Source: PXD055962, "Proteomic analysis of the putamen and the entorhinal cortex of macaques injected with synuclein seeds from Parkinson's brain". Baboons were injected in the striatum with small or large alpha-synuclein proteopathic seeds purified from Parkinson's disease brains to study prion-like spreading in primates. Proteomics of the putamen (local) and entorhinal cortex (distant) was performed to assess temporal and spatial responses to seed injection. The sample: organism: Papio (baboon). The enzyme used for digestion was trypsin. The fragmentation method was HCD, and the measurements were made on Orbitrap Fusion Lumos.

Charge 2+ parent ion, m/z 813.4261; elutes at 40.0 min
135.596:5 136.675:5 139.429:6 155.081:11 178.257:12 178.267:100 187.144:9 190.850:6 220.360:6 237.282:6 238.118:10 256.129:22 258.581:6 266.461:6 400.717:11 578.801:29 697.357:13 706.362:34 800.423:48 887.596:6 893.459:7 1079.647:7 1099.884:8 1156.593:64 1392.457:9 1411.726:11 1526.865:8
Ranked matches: {"TLPGTPGTTPPVASSSR": 0.60}
Precursor neutral mass: 1624.838 Da
Identified fragments: 155.081: internal PG, 187.144: a2, 238.118: internal PGT-H2O, 256.129: internal PGT, 400.717: y8(2+), 578.801: y12(2+), 697.357: y15-H2O(2+), 706.362: y15(2+), 800.423: y8, 1156.593: y12, 1411.726: y15